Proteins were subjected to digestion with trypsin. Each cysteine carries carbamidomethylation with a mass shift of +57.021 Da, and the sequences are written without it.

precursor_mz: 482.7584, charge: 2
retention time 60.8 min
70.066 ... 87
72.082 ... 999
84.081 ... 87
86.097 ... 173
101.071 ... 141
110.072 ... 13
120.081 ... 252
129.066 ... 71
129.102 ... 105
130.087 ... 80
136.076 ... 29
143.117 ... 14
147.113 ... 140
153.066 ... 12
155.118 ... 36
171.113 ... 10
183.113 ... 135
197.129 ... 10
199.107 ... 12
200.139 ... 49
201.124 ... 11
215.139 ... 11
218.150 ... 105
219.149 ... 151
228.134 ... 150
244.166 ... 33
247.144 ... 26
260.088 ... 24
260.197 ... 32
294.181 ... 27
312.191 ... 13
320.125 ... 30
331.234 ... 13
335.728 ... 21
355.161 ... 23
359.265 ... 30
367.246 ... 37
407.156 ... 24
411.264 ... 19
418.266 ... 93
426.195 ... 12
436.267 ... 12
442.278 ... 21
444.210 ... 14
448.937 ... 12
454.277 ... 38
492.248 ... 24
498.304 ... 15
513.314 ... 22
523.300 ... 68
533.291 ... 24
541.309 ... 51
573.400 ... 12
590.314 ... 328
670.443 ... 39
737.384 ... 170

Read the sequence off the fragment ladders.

Charge 2+ and m/z 482.7584 put the neutral mass of the precursor at 963.502 Da.

For the y series, read from the C-terminus and start from water plus a proton (19.018):
y1 147.113: +128.095 = K
y2 218.150: +71.037 = A
y3 331.234: +113.084 = L/I
y4 418.266: +87.032 = S
y5 533.291: +115.025 = D
y6 590.314: +57.023 = G
y7 737.384: +147.070 = F
Delta mass, final y ion to intact peptide (MH+): 227.13 = possibly A + R, or L/I + N, or Q + V

The b ions, taken from the N-terminus, build up from a proton (1.007):
b(n) 129.066: +128.059 = possibly Q, or A + G
b(n) 228.134: +99.068 = V

Combined: <128.059>VFGDSLAK. These steps give only the mass of each gap. L = Leu or Ile.

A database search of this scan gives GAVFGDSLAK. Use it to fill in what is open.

128.059 = GA (calculated 128.059)
Calculated mass 963.503 Da; observed 963.502 Da.

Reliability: almost certain
Ions assigned: 72.082 = imm. V; 590.314 = y(6); 120.081 = imm. F; 86.097 = imm. L/I; 737.384 = y(7); 219.149 = internal VF-CO; 228.134 = b(3); 101.071 = a(2); 147.113 = y(1); 218.150 = y(2); 129.102 = y(1)-H2O; 418.266 = y(4); 84.081 = imm. K-NH3; 130.087 = y(1)-NH3; 129.066 = b(2); 200.139 = a(3); 320.125 = internal FGD; 247.144 = internal VF; 533.291 = y(5); 407.156 = internal FGDS; 260.088 = internal GDS; 143.117 = internal AV-CO; 331.234 = y(3); 201.124 = y(2)-NH3; 171.113 = internal AV
Likely also present: RPLSSM(ox)SPTIVLK/3 at m/z 482.28, with 260.197 = y(2); 359.265 = y(3); 367.246 = b(3); 454.277 = b(4); 541.309 = b(5); 573.400 = y(5)